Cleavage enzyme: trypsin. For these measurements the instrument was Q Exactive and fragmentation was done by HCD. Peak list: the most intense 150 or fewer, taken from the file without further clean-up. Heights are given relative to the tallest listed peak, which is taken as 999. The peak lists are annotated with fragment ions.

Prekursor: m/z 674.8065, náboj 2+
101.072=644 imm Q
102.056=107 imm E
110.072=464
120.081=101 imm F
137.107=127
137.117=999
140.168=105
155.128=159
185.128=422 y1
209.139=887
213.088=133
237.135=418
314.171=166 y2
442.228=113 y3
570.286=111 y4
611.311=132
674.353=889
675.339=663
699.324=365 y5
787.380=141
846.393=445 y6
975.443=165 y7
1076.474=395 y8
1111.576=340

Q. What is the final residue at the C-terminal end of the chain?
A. It is arginine (R).

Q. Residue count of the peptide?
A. It has 11 residues.

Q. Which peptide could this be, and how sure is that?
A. GSQTEFEQQER[+10.0083] [99%]